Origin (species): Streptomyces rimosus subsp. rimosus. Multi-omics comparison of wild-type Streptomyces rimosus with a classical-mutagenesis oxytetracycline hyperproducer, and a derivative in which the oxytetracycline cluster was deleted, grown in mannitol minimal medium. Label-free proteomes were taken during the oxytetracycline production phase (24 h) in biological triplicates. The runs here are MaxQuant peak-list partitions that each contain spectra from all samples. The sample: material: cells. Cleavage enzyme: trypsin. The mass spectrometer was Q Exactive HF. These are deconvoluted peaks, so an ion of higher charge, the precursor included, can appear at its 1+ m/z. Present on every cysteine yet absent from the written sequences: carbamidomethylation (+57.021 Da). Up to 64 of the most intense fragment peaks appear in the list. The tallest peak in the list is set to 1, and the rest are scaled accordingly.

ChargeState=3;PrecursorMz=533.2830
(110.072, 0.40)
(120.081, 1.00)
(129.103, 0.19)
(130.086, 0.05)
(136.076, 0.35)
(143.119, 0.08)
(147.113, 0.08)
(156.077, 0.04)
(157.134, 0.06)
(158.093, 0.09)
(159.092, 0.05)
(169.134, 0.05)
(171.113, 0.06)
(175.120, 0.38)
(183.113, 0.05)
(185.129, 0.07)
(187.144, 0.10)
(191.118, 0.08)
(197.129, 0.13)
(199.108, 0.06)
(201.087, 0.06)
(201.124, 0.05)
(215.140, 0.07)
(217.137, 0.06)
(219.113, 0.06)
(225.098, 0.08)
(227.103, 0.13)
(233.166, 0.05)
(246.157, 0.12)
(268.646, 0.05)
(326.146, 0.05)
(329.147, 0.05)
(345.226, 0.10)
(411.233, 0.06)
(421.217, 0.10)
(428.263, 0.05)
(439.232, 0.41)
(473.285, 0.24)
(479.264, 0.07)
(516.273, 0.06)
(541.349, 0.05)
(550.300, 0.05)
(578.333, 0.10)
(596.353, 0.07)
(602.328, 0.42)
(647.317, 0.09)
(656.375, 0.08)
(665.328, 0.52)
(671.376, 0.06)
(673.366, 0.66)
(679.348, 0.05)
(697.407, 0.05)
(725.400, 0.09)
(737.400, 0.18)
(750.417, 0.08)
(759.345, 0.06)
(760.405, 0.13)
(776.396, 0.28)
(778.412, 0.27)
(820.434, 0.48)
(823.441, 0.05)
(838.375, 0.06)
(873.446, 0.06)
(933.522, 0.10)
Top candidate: HSTLPELFAEQVAR [0.99]
Modifications: none
Formula: C71H112N20O22
Theoretical neutral mass: 1596.8260 Da
Backbone bonds with an ion: 12 of 13
Protein match: Tyrocidine synthase 3 (tycC3, A0ABY3YY77)
Position in protein: 1472-1485
Protein's organism: Streptomyces rimosus
Observed mass: 1596.827 Da
Peak assignments: 175.12 = y1; 246.16 = y2; 345.23 = y3; 473.29 = y4; 602.33 = y5; 673.37 = y6; 820.43 = y7; 933.52 = y8; 225.10 = b2; 326.15 = b3; 439.23 = b4; 268.65 = b5 2+; 665.33 = b6; 778.41 = b7; 158.09 = y1-NH3; 421.22 = b4-H2O; 647.32 = b6-H2O; 760.41 = b7-H2O; 750.42 = a7; 143.12 = VA-CO internal; 171.11 = VA internal; 187.14 = TL-CO internal; 191.12 = FA-CO internal; 197.13 = TL-H2O internal; 199.11 = PE-CO internal; 201.09 = AE internal; 215.14 = TL internal; 219.11 = FA internal; 227.10 = PE internal; 329.15 = AEQ internal; 110.07 = imm. H; 120.08 = imm. F